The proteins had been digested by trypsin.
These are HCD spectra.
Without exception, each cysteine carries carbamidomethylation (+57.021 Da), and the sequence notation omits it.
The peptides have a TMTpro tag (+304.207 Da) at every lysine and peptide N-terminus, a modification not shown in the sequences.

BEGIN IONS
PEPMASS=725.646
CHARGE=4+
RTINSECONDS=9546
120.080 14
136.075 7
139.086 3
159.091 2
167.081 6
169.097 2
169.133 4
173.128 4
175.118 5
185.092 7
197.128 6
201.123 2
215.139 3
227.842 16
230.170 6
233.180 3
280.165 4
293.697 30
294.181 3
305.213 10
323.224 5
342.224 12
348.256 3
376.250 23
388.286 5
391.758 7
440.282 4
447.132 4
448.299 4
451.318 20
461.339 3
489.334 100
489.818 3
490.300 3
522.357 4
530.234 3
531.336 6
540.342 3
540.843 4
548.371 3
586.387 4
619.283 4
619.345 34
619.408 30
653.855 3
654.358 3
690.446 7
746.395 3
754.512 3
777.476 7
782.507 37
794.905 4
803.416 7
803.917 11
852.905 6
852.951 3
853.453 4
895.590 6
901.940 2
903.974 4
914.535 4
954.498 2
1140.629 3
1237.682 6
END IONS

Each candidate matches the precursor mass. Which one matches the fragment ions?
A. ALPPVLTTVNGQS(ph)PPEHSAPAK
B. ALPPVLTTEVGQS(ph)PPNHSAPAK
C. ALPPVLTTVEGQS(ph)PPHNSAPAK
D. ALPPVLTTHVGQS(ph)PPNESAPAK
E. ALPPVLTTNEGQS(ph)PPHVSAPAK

Pick A, ALPPVLTTVNGQS(ph)PPEHSAPAK. Series b and y, matched ions: 15 for A, 12 for B, 11 for C, 11 for D and 11 for E.

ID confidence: 0.99
Ions assigned:
169.10  internal AP
169.13  internal PV-CO
173.13  internal TV-CO
197.13  internal PV
201.12  internal TV
215.14  internal LT
294.18  internal PPV
305.21  cleaved tag
348.26  a1
376.25  b1
451.32  y1
461.34  a2
489.33  b2
522.36  y2
586.39  b3
619.28  internal PPEHSA
619.35  y9²⁺
619.41  y3
653.86  y10-H3PO4²⁺
654.36  y10-H3PO4²⁺+i
690.45  y4
746.40  y12-H3PO4²⁺
754.51  a5
777.48  y5
782.51  b5
803.42  y13-H3PO4²⁺
803.92  y13-H3PO4²⁺+i
852.95  y14-H3PO4²⁺
853.45  y14-H3PO4²⁺+i
895.59  b6
901.94  y14²⁺
914.54  y6
1140.63  y8
1237.68  y9